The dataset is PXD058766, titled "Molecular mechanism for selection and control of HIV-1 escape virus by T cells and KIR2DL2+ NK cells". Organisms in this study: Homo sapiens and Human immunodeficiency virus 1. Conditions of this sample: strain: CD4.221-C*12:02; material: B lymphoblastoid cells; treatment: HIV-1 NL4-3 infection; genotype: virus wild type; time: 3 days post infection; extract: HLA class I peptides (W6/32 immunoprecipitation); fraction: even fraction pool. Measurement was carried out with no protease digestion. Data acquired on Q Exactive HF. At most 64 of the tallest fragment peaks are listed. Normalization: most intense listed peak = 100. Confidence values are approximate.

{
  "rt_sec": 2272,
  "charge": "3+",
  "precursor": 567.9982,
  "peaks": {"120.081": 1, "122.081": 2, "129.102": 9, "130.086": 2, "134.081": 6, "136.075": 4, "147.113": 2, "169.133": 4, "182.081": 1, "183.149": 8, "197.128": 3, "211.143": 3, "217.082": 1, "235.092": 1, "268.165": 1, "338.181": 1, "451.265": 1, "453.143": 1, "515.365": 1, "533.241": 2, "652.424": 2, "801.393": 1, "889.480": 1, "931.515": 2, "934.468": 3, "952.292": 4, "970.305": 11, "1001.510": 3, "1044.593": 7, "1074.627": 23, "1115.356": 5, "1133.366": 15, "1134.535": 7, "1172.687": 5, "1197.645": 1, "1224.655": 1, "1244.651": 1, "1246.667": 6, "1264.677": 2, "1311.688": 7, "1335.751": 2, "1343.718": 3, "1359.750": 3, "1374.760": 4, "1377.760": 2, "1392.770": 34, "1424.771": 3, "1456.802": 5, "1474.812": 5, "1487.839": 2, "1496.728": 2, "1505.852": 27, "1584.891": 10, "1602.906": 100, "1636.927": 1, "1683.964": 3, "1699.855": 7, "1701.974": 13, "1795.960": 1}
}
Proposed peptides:
#1 VPIGYKGSTFHRVIK (0.99)
PTMs: none
Chemical formula: C80H128N22O19
Calculated monoisotopic mass: 1700.9726 Da
Error: +0.1 ppm
Residues whose order the peaks leave open: G7-F10, V13-I14
Fragment annotation: {"120.081": "immonium F", "129.102": "y1-H2O+", "130.086": "y1-NH3+", "136.075": "immonium Y", "147.113": "y1+", "169.133": "a2+", "183.149": "internal PI-CO", "197.128": "b2+", "211.143": "internal PI", "268.165": "internal PIG", "515.365": "y4+", "652.424": "y5+", "1044.593": "y9+", "1172.687": "y10+", "1335.751": "y11+", "1343.718": "b12+", "1374.760": "y12-H2O+", "1392.770": "y12+", "1424.771": "b13-H2O+", "1487.839": "y13-H2O+", "1505.852": "y13+", "1584.891": "y14-H2O+", "1602.906": "y14+", "1701.974": "precursor+"}